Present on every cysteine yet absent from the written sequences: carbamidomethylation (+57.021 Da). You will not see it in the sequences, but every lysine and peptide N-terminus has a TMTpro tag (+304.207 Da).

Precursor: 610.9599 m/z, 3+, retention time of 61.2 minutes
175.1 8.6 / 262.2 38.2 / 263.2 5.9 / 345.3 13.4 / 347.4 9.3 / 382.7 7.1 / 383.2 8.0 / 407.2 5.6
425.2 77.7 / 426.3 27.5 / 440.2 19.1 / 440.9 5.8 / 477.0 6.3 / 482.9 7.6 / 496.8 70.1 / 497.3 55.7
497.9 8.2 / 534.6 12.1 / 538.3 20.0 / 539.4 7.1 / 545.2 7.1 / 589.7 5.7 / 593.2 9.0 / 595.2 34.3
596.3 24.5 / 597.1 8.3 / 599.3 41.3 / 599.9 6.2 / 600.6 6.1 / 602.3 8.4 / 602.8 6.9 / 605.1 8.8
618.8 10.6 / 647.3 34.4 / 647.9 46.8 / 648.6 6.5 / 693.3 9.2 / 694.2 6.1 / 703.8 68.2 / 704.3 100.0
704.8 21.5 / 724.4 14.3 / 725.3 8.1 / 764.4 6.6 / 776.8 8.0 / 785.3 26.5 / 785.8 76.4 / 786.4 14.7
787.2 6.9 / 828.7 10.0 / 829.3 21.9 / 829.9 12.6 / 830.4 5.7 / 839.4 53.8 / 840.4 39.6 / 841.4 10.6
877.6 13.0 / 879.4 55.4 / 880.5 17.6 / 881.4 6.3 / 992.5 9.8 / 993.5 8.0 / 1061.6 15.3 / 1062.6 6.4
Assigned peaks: 175.1 (y1 +R), 262.2 (y2 +S), 425.2 (y3 +Y), 538.3 (y4 +L), 595.2 (y5 +G), 724.4 (y6 +E), 839.4 (y7 +D), 477.0 (y8(2+) +I), 534.6 (y9(2+) +D), 693.3 (b4), 347.4 (b4(2+)), 764.4 (b5 +A), 382.7 (b5(2+)), 879.4 (b6 +D), 992.5 (b7 +I), 496.8 (b7(2+)), 618.8 (b9(2+) +DE), 647.3 (b10(2+) +G), 704.3 (b11(2+) +L), 785.8 (b12(2+) +Y), 829.3 (b13(2+) +S), 407.2 (y3-H2O), 605.1 (parent-H2O(3+)), 426.3 (y3+i), 539.4 (y4+i), 725.3 (y6+i), 880.5 (b6+i)
ID: N[+0.9840]GSEADIDEGLYSR
P(correct): 0.95
Competing matches: n/a
Modified residues: deamidation on N1
Theoretical neutral mass: 1829.8604 Da
Protein match: Ubiquitin-like modifier-activating enzyme 1 (UBA1, P22314)
Location: 44-57
Order taken from the database: N1-E4

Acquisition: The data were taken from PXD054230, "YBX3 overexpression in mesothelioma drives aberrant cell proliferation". The specimen is from Homo sapiens. Conditions of this sample: material: cultured cells; mixed conditions: mesothelioma patient-derived cell lines 7T, 8T, 13T and healthy primary control cells. Proteins were digested with trypsin. Fragmentation by CID; spectra measured on Orbitrap Fusion Lumos. Fragment m/z values are accurate only to about 0.5.